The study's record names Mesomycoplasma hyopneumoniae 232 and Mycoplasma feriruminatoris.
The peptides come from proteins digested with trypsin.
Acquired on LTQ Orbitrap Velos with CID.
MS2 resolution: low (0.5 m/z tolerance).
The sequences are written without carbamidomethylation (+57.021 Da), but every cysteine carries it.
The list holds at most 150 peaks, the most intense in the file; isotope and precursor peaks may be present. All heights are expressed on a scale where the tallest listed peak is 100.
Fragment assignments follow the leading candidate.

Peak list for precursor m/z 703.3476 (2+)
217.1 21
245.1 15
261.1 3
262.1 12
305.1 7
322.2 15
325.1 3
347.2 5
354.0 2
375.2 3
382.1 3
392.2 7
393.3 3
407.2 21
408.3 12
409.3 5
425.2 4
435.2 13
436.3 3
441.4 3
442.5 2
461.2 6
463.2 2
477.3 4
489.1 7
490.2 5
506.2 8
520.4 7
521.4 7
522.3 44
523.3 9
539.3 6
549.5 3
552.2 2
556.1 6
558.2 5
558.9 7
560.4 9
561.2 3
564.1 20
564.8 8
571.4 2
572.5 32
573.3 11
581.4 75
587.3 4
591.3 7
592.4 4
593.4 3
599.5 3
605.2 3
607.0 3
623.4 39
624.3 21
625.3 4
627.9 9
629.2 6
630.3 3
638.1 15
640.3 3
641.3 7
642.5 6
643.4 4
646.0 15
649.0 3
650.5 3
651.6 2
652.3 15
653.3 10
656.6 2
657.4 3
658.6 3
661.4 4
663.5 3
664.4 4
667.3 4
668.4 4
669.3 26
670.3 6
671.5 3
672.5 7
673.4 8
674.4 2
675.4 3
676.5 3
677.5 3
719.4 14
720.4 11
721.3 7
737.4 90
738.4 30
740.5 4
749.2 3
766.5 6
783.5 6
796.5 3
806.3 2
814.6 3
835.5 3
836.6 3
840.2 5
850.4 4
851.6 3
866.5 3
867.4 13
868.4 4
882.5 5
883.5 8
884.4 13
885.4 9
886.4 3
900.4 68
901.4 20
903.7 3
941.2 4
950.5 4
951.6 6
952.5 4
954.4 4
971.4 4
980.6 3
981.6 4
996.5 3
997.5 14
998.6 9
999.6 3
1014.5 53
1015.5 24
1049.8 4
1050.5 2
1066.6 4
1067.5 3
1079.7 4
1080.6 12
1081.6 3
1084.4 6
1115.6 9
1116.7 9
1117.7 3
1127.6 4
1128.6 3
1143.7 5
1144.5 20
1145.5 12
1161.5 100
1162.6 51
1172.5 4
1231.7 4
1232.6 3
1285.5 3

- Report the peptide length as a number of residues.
  Its length is 11 residues.

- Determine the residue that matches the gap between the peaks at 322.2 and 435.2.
  Here the gap is 113.0, a match for leucine or isoleucine (L/I) with its residue mass of 113.1.

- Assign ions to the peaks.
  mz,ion
322.2,y2+
435.2,y3+
522.3,y4+
623.4,y5+
737.4,y6+
900.4,y7+
1014.5,y8+
1161.5,y9+
581.4,y9++
638.1,y10++
245.1,b2+
392.2,b3+
506.2,b4+
669.3,b5+
884.4,b7+
971.4,b8+
719.4,y6-H2O+
882.5,y7-H2O+
996.5,y8-H2O+
997.5,y8-NH3+
1144.5,y9-NH3+
489.1,b4-NH3+
652.3,b5-NH3+
866.5,b7-H2O+
867.4,b7-NH3+
954.4,b8-NH3+
1066.6,b9-H2O+
217.1,a2+
436.3,y3+ M+1
523.3,y4+ M+1
624.3,y5+ M+1
670.3,b5+ M+1
738.4,y6+ M+1
868.4,b7-NH3+ M+1
885.4,b7+ M+1
901.4,y7+ M+1
998.6,y8-NH3+ M+1
1015.5,y8+ M+1
1145.5,y9-NH3+ M+1
1162.6,y9+ M+1

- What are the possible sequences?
  - MIFNYNTSLFR - very strong